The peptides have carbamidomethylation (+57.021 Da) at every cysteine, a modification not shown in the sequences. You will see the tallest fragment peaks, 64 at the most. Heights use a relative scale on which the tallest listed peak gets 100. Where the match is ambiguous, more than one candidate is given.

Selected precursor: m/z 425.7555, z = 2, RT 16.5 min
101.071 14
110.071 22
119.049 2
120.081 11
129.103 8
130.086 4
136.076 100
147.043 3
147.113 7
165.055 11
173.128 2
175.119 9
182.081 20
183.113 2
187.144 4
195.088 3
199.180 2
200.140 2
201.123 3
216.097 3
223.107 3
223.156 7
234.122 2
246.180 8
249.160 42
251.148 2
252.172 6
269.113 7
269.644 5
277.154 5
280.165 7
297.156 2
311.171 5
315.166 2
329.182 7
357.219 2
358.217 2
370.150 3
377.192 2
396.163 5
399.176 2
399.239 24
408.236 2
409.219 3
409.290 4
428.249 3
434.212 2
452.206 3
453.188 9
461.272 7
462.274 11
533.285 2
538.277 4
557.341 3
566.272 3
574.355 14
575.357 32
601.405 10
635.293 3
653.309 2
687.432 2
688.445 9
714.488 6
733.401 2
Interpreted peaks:
m/z 147.113: y1
m/z 246.180: y2
m/z 461.272: y4
m/z 574.355: y5
m/z 687.432: y6
m/z 277.154: b2
m/z 129.103: y1-18
m/z 130.086: y1-17
m/z 249.160: a2
m/z 297.156: int. SQV-18
m/z 311.171: int. LSQ-18
m/z 315.166: int. SQV
m/z 329.182: int. LSQ
m/z 428.249: int. LSQV
m/z 101.071: immonium Q
m/z 136.076: immonium Y
Match: YILSQVK (prob. 95%)
PTMs: none; Intensity explained: 44%; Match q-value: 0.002; Protein's organism: Saccharomyces cerevisiae; Observed mass: 849.496 Da; Order taken from the database: S4-Q5

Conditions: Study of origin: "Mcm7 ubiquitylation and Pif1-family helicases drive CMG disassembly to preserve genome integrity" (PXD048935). The sample was sourced from Saccharomyces cerevisiae. Experimental condition: strain: W303 background; material: cell extract immunoprecipitate; time: mid S-phase; extract: IgG immunoprecipitation, gel lane cut into 40 slices. Enzymatic digestion was performed using trypsin. MS/MS acquired on Orbitrap Exploris 480.